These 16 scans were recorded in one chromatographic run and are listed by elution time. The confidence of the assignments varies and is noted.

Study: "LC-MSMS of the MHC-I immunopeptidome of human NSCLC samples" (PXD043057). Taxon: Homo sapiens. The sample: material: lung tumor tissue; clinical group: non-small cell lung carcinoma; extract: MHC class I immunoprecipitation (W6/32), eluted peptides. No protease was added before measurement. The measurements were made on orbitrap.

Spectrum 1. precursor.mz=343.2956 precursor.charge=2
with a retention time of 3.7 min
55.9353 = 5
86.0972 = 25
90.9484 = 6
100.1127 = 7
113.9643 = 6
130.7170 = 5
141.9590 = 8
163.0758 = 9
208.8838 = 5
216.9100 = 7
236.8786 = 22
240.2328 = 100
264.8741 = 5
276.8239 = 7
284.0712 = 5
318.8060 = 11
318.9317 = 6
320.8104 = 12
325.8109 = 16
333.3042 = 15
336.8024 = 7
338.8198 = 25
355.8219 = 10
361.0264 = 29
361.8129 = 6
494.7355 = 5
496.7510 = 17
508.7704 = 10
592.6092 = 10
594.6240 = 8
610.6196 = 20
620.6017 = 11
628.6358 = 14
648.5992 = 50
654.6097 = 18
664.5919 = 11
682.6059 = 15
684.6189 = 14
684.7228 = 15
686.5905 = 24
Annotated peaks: no assignments
Call: unknown
Observed mass: 684.577 Da

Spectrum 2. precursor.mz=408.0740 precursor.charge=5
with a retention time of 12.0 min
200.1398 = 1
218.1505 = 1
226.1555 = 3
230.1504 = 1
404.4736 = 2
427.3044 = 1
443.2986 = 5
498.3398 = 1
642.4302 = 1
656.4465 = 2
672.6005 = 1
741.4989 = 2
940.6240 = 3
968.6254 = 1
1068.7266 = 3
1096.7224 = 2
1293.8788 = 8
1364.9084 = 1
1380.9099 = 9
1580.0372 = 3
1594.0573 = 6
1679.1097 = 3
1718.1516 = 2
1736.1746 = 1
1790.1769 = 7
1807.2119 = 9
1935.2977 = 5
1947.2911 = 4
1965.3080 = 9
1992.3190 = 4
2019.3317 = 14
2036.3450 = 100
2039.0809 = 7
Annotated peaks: 218.1505 is y2; 443.2986 is y4; 642.4302 is y6; 741.4989 is y7; 940.6240 is y9; 1068.7266 is y10; 1293.8788 is y12; 1380.9099 is y13; 1580.0372 is y15; 1679.1097 is y16; 1807.2119 is y17; 1935.2977 is y18; 230.1504 is b2; 656.4465 is b6; 968.6254 is b9; 1096.7224 is b10; 1594.0573 is b15; 1947.2911 is b18; 200.1398 is y2-H2O; 1790.1769 is y17-NH3; 404.4736 is parent-H2O⁵⁺; 2036.3450 is parent; 427.3044 is internal KKVA
Call: TKKVAKSPKKAKVAKPKKA 0.99
Protein match: Histone H1.2 (H1-2, P16403); Taxon: Homo sapiens; Observed mass: 2035.334 Da

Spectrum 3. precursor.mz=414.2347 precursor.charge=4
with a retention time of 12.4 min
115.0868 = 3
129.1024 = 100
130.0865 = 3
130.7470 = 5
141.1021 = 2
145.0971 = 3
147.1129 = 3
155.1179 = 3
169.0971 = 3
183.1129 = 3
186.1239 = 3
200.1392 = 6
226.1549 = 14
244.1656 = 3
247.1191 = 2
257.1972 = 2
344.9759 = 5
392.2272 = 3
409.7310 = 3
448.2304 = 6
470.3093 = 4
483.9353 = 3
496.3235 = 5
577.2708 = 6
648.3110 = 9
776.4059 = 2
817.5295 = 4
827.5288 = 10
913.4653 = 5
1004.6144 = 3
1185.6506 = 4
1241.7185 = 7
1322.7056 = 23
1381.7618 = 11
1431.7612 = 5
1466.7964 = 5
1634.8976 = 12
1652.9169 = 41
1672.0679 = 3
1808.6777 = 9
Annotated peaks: 147.1129 is y1; 648.3110 is y5; 776.4059 is y6; 913.4653 is y7; 257.1972 is b2; 129.1024 is b2²⁺; 130.0865 is y1-NH3; 448.2304 is y7-H2O²⁺; 409.7310 is parent-H2O⁴⁺
Call: KKLENKHKKDEEK 0.85; else something else 0.15
Protein match: Tyrosine-protein kinase JAK1 (JAK1, P23458); Taxon: Homo sapiens; Observed mass: 1652.910 Da

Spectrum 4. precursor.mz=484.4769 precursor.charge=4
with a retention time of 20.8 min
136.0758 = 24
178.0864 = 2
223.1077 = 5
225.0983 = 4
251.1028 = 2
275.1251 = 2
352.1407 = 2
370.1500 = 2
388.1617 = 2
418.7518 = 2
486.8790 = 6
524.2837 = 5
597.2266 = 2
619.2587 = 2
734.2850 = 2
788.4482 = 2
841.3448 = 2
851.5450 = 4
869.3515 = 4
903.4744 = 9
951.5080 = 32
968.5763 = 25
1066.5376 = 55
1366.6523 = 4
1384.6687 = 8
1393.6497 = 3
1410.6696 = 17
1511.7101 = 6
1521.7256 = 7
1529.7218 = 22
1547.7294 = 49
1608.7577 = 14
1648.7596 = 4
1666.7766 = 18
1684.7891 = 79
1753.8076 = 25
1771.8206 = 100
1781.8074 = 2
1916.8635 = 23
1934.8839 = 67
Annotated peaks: 524.2837 is y4; 951.5080 is y7; 1066.5376 is y8; 1410.6696 is y11; 1547.7294 is y12; 1684.7891 is y13; 1771.8206 is y14; 251.1028 is b2; 388.1617 is b3; 869.3515 is b7; 1753.8076 is b14; 1393.6497 is y11-NH3; 1529.7218 is y12-H2O; 1666.7766 is y13-H2O; 370.1500 is b3-H2O; 223.1077 is a2; 1934.8839 is parent; 225.0983 is internal SH; 275.1251 is internal HH; 136.0758 is imm. Y
Call: YSHHTQDDRRDVSRY 0.95
Protein match: TATA-binding protein-associated factor 2N (TAF15, Q92804); Taxon: Homo sapiens; Observed mass: 1933.878 Da

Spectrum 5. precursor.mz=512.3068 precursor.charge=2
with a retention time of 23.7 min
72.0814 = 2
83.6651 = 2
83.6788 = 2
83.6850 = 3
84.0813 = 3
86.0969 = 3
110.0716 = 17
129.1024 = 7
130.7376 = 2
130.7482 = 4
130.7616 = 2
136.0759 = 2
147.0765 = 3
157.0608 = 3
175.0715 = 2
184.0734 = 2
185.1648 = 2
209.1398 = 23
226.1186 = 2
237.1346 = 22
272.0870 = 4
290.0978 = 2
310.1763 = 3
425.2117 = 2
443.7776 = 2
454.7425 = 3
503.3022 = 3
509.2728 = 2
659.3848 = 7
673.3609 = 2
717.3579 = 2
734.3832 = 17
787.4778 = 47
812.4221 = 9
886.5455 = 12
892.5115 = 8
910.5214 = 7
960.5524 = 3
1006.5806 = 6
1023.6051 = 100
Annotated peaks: 659.3848 is y6; 787.4778 is y7; 886.5455 is y8; 443.7776 is y8²⁺; 237.1346 is b2; 892.5115 is b8; 209.1398 is a2; 503.3022 is parent-H2O²⁺; 1023.6051 is parent; 72.0814 is imm. V; 84.0813 is imm. K-NH3; 86.0969 is imm. L/I; 110.0716 is imm. H
Call: HVKARTAQL 0.85; else something else 0.15
Protein match: Guided entry of tail-anchored proteins factor 1 (GET1, O00258); Taxon: Homo sapiens; Observed mass: 1022.599 Da

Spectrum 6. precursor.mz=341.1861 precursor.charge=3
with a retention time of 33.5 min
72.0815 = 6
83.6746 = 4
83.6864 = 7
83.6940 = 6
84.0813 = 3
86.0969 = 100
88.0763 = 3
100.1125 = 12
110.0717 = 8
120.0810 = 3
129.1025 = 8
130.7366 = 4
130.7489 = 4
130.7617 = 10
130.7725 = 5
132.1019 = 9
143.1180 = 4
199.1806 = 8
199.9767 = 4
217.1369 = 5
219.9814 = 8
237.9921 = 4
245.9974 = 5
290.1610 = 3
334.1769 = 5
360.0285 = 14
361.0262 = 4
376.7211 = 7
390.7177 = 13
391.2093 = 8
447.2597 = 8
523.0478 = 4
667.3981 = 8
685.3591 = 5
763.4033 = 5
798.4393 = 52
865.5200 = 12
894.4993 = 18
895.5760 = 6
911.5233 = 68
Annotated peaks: no assignments
Call: unassigned
Observed mass: 1020.536 Da

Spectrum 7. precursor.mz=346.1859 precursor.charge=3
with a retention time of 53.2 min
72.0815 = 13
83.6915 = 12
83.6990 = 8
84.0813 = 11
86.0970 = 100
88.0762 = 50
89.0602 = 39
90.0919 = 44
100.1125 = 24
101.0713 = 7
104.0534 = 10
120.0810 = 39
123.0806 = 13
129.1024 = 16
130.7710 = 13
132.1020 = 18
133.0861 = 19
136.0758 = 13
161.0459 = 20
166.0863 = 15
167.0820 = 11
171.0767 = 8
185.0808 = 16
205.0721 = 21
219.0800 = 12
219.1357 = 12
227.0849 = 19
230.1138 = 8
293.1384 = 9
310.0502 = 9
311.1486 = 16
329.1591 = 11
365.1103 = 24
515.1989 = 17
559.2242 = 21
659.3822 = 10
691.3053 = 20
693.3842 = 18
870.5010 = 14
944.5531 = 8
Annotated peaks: no assignments
Call: no peptide assigned
Observed mass: 1035.536 Da

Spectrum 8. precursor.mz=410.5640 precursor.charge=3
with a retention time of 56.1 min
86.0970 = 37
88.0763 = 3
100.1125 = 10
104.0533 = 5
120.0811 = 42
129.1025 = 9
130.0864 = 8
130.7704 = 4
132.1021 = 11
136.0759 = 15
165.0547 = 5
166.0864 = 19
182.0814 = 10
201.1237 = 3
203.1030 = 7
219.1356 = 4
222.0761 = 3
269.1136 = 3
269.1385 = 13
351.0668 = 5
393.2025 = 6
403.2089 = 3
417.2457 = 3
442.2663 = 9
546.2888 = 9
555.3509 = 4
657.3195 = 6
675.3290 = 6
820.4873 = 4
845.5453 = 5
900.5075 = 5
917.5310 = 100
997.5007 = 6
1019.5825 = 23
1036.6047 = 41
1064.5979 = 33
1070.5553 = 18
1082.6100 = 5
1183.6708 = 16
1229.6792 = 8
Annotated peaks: 132.1021 is y1; 417.2457 is y3; 546.2888 is y4; 675.3290 is y5; 442.2663 is b4; 555.3509 is b5; 657.3195 is y5-H2O; 1229.6792 is parent; 86.0970 is imm. L/I
Call: KELALEEERL 0.95
Protein match: Beclin-1 (BECN1, Q14457); Taxon: Homo sapiens; Observed mass: 1228.670 Da

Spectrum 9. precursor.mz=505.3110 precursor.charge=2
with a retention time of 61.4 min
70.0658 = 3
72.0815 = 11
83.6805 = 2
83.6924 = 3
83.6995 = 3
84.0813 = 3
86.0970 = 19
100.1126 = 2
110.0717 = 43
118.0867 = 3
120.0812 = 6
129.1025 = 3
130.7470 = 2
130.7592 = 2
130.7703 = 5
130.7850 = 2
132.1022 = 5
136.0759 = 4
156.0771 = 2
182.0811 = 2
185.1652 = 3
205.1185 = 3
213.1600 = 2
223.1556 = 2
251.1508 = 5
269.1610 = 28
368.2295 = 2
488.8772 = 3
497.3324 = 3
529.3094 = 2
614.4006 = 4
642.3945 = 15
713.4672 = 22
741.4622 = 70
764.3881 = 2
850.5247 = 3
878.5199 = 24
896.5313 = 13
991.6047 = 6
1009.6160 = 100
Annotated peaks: no assignments
Call: no peptide assigned
Observed mass: 1008.607 Da

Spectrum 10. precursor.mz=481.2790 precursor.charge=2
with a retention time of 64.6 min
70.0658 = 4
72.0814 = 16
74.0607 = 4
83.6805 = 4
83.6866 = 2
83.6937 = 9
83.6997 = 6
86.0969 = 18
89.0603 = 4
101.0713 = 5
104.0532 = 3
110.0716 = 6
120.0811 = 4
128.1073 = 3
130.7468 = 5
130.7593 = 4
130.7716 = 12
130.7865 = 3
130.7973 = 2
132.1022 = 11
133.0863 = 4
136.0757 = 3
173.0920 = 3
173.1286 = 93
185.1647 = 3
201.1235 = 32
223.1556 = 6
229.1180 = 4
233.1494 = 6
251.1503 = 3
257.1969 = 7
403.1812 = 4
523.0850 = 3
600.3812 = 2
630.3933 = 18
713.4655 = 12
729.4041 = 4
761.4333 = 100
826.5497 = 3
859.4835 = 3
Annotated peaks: 132.1022 is y1; 233.1494 is y2; 630.3933 is y6; 761.4333 is y7; 201.1235 is b2; 729.4041 is b7; 74.0607 is a1; 173.1286 is a2; 173.0920 is internal AT; 72.0814 is imm. V; 86.0969 is imm. L/I; 104.0532 is imm. M
Call: TVMGRIATL 0.75; else something else 0.25
Observed mass: 960.543 Da

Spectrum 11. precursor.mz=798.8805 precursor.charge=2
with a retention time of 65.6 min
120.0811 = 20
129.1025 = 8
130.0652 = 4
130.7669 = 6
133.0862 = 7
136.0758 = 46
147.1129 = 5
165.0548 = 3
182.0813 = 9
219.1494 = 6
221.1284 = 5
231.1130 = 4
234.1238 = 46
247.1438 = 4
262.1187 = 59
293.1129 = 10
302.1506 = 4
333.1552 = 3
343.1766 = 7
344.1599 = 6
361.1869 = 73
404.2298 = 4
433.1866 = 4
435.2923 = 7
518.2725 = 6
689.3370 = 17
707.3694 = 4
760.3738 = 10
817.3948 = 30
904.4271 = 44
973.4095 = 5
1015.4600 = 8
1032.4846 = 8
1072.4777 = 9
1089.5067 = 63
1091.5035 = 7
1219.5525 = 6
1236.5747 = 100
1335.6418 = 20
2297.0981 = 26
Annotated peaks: 147.1129 is y1; 404.2298 is y3; 518.2725 is y4; 689.3370 is y6; 760.3738 is y7; 817.3948 is y8; 904.4271 is y9; 1032.4846 is y10; 1089.5067 is y11; 1236.5747 is y12; 1335.6418 is y13; 262.1187 is b2; 361.1869 is b3; 129.1025 is y1-H2O; 1015.4600 is y10-NH3; 1072.4777 is y11-NH3; 1219.5525 is y12-NH3; 343.1766 is b3-H2O; 344.1599 is b3-NH3; 234.1238 is a2; 219.1494 is internal FV-CO; 247.1438 is internal FV; 333.1552 is internal FGQ; 120.0811 is imm. F
Call: NFVFGQSGAGNNWAK 0.99
Observed mass: 1595.746 Da

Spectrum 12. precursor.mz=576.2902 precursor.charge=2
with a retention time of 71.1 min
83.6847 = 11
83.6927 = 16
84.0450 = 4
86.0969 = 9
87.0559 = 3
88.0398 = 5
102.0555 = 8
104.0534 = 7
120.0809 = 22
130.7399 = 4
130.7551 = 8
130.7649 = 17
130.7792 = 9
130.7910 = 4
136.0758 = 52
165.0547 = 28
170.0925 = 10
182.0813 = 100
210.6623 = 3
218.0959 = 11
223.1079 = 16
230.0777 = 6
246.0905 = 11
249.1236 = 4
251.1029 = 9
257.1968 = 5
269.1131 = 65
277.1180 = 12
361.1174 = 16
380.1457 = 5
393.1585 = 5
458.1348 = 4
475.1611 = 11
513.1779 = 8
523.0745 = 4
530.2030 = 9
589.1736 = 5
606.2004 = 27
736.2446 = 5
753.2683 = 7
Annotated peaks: no assignments
Call: no reliable match
Observed mass: 1150.566 Da

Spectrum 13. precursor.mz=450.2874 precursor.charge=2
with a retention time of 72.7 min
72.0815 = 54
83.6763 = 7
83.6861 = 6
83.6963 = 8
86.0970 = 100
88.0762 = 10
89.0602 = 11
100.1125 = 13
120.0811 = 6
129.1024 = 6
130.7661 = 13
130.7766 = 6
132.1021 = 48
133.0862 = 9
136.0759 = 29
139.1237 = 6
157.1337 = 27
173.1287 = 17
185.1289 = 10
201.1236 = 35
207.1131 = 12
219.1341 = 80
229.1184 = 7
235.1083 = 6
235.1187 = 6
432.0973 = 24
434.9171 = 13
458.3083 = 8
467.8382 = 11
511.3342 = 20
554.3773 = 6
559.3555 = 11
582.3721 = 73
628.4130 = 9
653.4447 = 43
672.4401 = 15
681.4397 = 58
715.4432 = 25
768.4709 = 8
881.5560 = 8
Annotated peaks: 132.1021 is y1; 219.1341 is y2; 511.3342 is b5; 582.3721 is b6; 681.4397 is b7; 768.4709 is b8; 201.1236 is y2-H2O; 554.3773 is a6; 653.4447 is a7; 157.1337 is internal IA-CO; 185.1289 is internal IA; 72.0815 is imm. V; 86.0970 is imm. L/I
Call: RIAGLAVSL 0.95
Protein match: Nicastrin (NCSTN, Q92542); Taxon: Homo sapiens; Observed mass: 898.560 Da

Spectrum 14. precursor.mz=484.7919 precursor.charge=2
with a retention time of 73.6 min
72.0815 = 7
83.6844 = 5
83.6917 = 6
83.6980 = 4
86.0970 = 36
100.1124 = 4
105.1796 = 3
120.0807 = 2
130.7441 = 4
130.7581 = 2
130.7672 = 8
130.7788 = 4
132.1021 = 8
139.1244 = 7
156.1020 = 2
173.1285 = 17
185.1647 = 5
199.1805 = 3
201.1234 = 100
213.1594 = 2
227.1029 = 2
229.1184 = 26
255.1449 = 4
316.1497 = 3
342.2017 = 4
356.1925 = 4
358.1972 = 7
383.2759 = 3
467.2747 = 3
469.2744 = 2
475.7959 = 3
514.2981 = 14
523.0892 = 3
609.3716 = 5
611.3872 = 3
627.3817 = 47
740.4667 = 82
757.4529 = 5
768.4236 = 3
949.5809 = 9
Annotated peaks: 132.1021 is y1; 358.1972 is y3; 514.2981 is y4; 627.3817 is y5; 740.4667 is y6; 229.1184 is b2; 342.2017 is b3; 611.3872 is b5; 609.3716 is y5-H2O; 201.1234 is a2; 227.1029 is internal PE; 383.2759 is internal LLR; 86.0970 is imm. L/I
Call: DILLRPEL 0.90
Protein match: NADH-cytochrome b5 reductase 3 (CYB5R3, P00387); Taxon: Homo sapiens; Observed mass: 967.569 Da

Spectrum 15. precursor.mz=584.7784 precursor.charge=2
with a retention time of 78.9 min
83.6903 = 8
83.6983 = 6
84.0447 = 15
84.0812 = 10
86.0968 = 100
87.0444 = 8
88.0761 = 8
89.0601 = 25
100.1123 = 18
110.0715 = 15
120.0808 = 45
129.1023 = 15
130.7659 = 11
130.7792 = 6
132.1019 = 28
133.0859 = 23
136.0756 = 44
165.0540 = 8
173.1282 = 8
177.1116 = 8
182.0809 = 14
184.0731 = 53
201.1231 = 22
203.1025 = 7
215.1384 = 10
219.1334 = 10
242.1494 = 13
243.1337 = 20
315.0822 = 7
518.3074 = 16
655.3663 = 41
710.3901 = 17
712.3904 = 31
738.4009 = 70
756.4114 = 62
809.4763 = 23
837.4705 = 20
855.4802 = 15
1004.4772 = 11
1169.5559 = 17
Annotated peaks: 132.1019 is y1; 242.1494 is y2-H2O; 243.1337 is y2-NH3; 84.0447 is imm. E-H2O; 86.0968 is imm. L/I; 120.0808 is imm. F
Call: FEDLEFQQL 0.30; else something else 0.70
Observed mass: 1167.542 Da

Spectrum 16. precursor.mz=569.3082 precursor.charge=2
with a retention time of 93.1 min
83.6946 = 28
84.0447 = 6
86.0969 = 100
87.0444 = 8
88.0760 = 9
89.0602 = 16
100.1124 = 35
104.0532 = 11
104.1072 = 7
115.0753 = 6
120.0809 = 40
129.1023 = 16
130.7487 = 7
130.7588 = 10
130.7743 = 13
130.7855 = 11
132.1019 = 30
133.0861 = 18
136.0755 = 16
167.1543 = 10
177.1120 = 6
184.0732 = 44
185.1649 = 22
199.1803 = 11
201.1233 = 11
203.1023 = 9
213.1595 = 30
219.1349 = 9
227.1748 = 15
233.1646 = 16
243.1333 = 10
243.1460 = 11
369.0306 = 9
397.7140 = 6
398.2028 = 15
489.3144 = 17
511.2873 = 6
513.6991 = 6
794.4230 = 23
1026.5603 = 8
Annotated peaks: no assignments
Call: none found
Observed mass: 1136.602 Da